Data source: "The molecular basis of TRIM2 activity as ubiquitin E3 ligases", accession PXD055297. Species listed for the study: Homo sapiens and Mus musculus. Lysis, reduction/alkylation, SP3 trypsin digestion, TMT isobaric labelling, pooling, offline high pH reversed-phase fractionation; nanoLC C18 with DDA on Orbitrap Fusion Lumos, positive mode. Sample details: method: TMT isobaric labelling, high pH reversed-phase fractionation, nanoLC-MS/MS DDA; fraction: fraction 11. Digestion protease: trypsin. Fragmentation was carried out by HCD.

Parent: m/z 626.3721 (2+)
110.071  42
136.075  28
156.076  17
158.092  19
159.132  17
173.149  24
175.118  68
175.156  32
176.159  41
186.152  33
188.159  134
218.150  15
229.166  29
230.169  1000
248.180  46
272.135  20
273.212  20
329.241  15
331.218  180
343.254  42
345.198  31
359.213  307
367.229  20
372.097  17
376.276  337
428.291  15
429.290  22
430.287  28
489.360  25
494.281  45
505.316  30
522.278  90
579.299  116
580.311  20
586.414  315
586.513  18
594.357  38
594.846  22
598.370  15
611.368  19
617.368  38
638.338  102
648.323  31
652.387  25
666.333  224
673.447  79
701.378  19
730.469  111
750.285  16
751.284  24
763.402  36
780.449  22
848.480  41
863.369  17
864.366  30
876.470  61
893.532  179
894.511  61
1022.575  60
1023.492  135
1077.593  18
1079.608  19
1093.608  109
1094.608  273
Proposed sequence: (tmt)-EYGSPLK(tmt) (very high, 99%)
PTMs: a TMT 6/10/11-plex tag on the N-terminus and a TMT 6/10/11-plex tag on K7; Error: +1.6 ppm; Matched intensity: 65%; Precursor neutral mass: 1250.730 Da; Order not fixed by the main ion series: none
Fragment ions:
110.071  42 ?
136.075  28 immonium Y
156.076  17 ?
158.092  19 ?
159.132  17 ?
173.149  24 ?
175.118  68 ?
175.156  32 ?
176.159  41 ?
186.152  33 ?
188.159  134 ?
218.150  15 ?
229.166  29 ?
230.169  1000 whole tag
248.180  46 ?
272.135  20 ?
273.212  20 ?
329.241  15 ?
331.218  180 a1
343.254  42 ?
345.198  31 ?
359.213  307 b1
367.229  20 ?
372.097  17 ?
376.276  337 y1
428.291  15 ?
429.290  22 ?
430.287  28 ?
489.360  25 y2
494.281  45 a2
505.316  30 ?
522.278  90 b2
579.299  116 b3
580.311  20 ?
586.414  315 y3
586.513  18 ?
594.357  38 ?
594.846  22 ?
598.370  15 ?
611.368  19 ?
617.368  38 prec-H2O++
638.338  102 a4
648.323  31 b4-H2O
652.387  25 ?
666.333  224 b4
673.447  79 y4
701.378  19 ?
730.469  111 y5
750.285  16 ?
751.284  24 ?
763.402  36 ?
780.449  22 ?
848.480  41 a6
863.369  17 ?
864.366  30 ?
876.470  61 b6
893.532  179 y6
894.511  61 ?
1022.575  60 ?
1023.492  135 ?
1077.593  18 ?
1079.608  19 ?
1093.608  109 ?
1094.608  273 ?